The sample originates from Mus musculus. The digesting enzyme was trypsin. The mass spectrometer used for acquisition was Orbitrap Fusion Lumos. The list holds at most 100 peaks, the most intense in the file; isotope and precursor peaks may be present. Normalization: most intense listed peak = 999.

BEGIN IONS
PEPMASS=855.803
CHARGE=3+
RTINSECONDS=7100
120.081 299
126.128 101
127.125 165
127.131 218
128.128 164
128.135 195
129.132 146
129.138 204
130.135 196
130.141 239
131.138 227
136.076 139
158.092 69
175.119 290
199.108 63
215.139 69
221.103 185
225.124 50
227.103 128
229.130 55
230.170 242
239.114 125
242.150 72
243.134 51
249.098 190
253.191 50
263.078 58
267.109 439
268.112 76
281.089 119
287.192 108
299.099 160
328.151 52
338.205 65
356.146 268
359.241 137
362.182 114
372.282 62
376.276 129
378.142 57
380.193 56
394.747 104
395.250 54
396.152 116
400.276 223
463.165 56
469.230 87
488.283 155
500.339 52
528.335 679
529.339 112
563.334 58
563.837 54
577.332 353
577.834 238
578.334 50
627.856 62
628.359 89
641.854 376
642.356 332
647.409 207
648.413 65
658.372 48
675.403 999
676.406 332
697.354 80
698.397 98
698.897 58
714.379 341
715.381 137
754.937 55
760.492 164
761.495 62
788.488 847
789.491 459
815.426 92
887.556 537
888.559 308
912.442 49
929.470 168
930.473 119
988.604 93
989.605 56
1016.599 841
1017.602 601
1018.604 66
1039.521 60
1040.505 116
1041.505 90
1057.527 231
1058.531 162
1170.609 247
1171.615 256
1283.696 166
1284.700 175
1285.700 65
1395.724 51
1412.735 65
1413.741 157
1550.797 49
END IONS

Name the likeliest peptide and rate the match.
{"[TMT6plex]-GIQFLVEHELLQNTPEEIAR": 0.99}

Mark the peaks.
675.40: b4, 788.49: b5, 1016.60: b7, 528.34: b3, 1017.60: b7 iso1, 887.56: b6, 789.49: b5 iso1, 267.11: internal EH, 641.85: b9^2, 577.33: b8^2, 714.38: y6, 676.41: b4 iso1, 642.36: b9^2 iso1, 888.56: b6 iso1, 120.08: imm(F), 175.12: y1, 356.15: internal PEE, 1171.62: y10 iso1, 1170.61: y10, 230.17: intact tag, 130.14: reporter ion, 577.83: b8^2 iso1, 1057.53: y9, 131.14: reporter ion, 400.28: b2, 127.13: reporter ion, 647.41: a4, 129.14: reporter ion, 130.14: reporter ion, 128.14: reporter ion, 249.10: internal EH-H2O, 1284.70: y11 iso1, 929.47: y8, 1283.70: y11, 127.13: reporter ion, 128.13: reporter ion, 760.49: a5, 1058.53: y9 iso1, 488.28: y4, 129.13: reporter ion, 715.38: y6 iso1, 359.24: y3, 227.10: internal PE, 239.11: internal EH-CO, 930.47: y8 iso1, 396.15: internal EHE, 1040.51: y9-NH3, 362.18: internal HEL-H2O, 529.34: b3 iso1, 287.19: b1, 126.13: reporter ion, 698.40: b10^2, 988.60: a7, 815.43: y7, 1041.51: y9-NH3 iso1, 469.23: internal PEEI, 697.35: y6-NH3, 268.11: internal EH iso1, 242.15: internal IQ, 215.14: internal EL-CO, 158.09: y1-NH3, 1018.60: b7 iso2, 1285.70: y11 iso2, 648.41: a4 iso1, 1412.74: y12, 199.11: internal TP, 761.50: a5 iso1, 372.28: a2, 1039.52: y9-H2O, 698.90: b10^2 iso1, 378.14: internal EHE-H2O, 989.61: a7 iso1, 380.19: internal HEL, 229.13: y2-NH3, 754.94: b11^2, 500.34: a3, 328.15: internal TPE, 243.13: internal EL, 1395.72: y12-NH3, 578.33: b8^2 iso2, 225.12: internal EL-H2O, 912.44: y8-NH3, 658.37: b4-NH3